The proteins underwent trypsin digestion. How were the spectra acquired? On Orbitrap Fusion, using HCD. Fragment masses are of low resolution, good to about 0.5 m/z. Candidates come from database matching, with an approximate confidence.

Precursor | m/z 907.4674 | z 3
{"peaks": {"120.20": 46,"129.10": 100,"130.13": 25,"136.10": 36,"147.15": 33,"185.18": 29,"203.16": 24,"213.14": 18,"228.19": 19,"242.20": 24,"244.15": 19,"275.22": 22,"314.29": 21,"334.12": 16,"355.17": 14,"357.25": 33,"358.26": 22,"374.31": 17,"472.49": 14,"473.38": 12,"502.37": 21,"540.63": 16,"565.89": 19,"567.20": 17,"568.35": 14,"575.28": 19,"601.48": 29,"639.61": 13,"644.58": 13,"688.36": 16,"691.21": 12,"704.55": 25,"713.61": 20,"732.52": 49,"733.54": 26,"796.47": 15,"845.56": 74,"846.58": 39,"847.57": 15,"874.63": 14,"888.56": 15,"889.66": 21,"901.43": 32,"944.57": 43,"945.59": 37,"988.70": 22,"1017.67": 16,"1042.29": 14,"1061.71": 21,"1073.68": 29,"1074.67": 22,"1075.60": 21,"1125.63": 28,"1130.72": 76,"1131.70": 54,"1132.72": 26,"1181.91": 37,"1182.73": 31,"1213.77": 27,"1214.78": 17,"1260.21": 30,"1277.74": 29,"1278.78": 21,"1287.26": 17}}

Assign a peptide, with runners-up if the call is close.
TTEQDLKEYFSTFGEVLMVQVKK (confidence 0.99)

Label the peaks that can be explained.
120.20: Imm-F, 129.10: y1-H2O+, 136.10: Imm-Y, 147.15: y1+, 185.18: b2-H2O+, 203.16: b2+, 275.22: y2+, 357.25: y3-NH3+, 374.31: y3+, 502.37: y4+, 565.89: y10++, 575.28: b5+, 601.48: y5+, 639.61: y11++, 688.36: b6+, 713.61: b12-H2O++, 732.52: y6+, 845.56: y7+, 846.58: y7+ iso1, 888.56: y15++, 901.43: precursor-H2O+++, 944.57: y8+, 1073.68: y9+, 1074.67: y9+ iso1, 1130.72: y10+, 1131.70: y10+ iso1, 1277.74: y11+, 1278.78: y11+ iso1

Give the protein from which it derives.
TAR DNA-binding protein 43 (TARDBP, Q13148), residues 115 to 137.

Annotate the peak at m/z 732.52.
m/z 732.52 is assigned as y6+, that is, the last 6 residues (MVQVKK), charge 1+.